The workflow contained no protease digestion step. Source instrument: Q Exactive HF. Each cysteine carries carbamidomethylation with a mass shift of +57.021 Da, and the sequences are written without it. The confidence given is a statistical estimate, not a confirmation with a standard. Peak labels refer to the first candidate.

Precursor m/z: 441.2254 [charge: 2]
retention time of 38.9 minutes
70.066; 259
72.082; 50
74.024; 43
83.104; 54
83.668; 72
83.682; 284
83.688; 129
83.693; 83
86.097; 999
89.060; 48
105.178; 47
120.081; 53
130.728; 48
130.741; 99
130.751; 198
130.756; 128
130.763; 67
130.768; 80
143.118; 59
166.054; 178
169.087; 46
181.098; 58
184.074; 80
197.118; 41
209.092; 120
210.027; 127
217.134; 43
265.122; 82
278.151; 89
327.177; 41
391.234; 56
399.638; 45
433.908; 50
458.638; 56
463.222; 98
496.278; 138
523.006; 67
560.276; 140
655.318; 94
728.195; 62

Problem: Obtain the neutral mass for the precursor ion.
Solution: The calculation (m/z − 1.00728) × 2 returns 880.436 Da.

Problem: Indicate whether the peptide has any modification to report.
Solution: Yes, specifically cyclisation to pyroglutamate on the N-terminus and oxidation on M8.

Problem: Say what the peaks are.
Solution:
ion	m/z
y1	166.05
y2	265.12
y4	463.22
y5	560.28
b2	209.09
y5-CH4SO	496.28
a2	181.10
imm(P)	70.07
imm(V)	72.08
imm(L/I)	86.10

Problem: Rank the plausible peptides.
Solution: (-17.03)-QPLPPTVM(+15.99)
Match probability: 99%

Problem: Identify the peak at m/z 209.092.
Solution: The peak at m/z 209.092 belongs to b2, i.e. the first 2 residues (QP), charge 1+.

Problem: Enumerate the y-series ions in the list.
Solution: y1, y2, y4 and y5.

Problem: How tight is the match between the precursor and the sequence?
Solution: Theory gives m/z 441.2255; the error is then -0.2 ppm.

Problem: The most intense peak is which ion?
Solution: That's imm(L/I) at m/z 86.097, in other words the immonium ion of leucine or isoleucine.